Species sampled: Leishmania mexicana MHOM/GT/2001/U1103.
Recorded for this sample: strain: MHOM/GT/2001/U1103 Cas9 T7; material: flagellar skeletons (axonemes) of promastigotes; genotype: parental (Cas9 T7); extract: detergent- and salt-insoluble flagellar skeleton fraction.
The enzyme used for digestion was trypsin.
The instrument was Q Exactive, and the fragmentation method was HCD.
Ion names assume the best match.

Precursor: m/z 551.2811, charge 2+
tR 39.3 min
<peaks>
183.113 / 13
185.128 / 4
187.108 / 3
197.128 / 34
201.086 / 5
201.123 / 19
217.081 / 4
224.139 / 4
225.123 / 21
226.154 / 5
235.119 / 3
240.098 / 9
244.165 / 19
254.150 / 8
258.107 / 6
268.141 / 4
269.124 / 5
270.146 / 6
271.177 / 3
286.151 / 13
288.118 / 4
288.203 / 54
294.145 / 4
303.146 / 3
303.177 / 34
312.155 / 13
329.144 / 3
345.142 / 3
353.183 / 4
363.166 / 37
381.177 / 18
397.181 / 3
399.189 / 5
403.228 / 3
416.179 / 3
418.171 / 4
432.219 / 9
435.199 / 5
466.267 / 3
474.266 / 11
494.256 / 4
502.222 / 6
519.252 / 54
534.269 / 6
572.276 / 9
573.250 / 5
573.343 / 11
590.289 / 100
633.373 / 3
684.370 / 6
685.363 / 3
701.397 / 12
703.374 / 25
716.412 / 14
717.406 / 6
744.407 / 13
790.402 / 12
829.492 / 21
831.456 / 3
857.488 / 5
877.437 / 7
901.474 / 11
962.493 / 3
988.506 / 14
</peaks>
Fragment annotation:
- 183.113: int. IS-18
- 185.128: int. LA
- 197.128: a2
- 201.123: int. IS
- 217.081: int. SE
- 225.123: b2
- 240.098: int. EQ-18
- 258.107: int. EQ
- 286.151: y2-17
- 288.118: int. ASE
- 294.145: b3-18
- 303.177: y2
- 312.155: b3
- 345.142: int. SEQ
- 381.177: b4-18
- 399.189: b4
- 416.179: int. ASEQ
- 432.219: y3
- 494.256: b5-18
- 502.222: y4-17
- 519.252: y4
- 572.276: y5-18
- 590.289: y5
- 685.363: y6-18
- 703.374: y6
- 790.402: y7
- 877.437: y8
Likeliest peptide: [Gln->pyro-Glu]-QISSLASEQR, probability 99%
Calculated monoisotopic mass: 1100.5462 Da
Matched intensity: 57%
Bonds covered: 7 of 9
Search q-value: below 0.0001
Protein match: Uncharacterized protein (LMXM_23_0080, E9AW08)
Residues: 161-170
Order taken from the database: Q1-I2, Q9-R10
Probable co-eluting peptide: YRDVPLLPK (2+), giving y2 244.165, b3 435.199, b4 534.269, b6 744.407, b7 857.488